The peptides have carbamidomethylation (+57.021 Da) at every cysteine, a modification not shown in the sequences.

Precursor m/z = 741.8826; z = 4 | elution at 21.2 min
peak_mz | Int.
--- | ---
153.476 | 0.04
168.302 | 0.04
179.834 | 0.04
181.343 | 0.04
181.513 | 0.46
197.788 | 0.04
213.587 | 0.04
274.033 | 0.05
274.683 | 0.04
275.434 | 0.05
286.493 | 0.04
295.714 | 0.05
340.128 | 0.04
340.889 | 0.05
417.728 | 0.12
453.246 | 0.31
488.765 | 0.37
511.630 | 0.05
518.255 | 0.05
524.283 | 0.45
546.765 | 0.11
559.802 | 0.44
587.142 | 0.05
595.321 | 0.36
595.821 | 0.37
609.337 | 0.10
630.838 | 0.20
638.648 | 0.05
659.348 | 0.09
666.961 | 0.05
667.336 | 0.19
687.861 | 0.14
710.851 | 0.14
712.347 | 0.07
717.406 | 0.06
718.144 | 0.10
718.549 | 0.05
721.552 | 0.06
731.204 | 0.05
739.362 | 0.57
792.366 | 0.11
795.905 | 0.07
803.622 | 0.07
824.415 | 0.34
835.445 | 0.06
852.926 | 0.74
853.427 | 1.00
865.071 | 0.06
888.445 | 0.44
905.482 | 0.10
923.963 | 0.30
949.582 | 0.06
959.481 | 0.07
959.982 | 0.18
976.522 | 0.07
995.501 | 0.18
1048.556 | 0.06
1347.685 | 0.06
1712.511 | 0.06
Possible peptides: no peptide assigned
Precursor neutral mass: 2963.501 Da

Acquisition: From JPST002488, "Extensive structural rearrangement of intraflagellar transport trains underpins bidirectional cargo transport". Sample from Chlamydomonas reinhardtii. Experimental condition: strain: CC-4422 (dhc1b-3, mt+); genotype: dhc1b-3 temperature-sensitive dynein-2 heavy chain mutant; material: cilia; treatment: 34 °C for 10 hours, in situ DSSO cross-linking; medium: Tris-acetate-phosphate (TAP); extract: DSSO cross-linked peptides, size exclusion chromatography fraction; fraction: SEC A4. Digestion enzyme: trypsin. The experiment used Orbitrap Eclipse as its mass spectrometer.